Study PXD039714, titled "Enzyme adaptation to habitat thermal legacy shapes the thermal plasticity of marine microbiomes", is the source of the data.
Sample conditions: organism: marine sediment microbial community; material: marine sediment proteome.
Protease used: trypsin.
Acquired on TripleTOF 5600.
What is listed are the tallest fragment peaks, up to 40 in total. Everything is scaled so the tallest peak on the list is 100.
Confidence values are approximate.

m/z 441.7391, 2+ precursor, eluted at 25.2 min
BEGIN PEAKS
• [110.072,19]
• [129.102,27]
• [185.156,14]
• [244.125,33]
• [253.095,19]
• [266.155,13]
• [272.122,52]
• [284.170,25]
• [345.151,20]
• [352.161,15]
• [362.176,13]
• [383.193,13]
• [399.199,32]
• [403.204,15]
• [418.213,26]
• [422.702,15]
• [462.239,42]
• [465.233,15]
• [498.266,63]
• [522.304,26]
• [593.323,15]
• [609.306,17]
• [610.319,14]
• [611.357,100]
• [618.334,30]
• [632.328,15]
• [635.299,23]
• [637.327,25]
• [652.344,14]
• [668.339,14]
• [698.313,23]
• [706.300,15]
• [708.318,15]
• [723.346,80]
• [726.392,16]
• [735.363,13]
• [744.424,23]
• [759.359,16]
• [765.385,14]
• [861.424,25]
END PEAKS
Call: DGVLVDHK
Confidence in the match: 95%
Other possibilities: none in contention
Error: +3.4 ppm
Share of listed intensity explained: 36%
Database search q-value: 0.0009
Assignments: H immonium (110.07) | y1-H2O (129.10) | a3 (244.13) | b3 (272.12) | y2 (284.17) | internal-VDH (352.16) | y3 (399.20) | y4 (498.27) | y5 (611.36)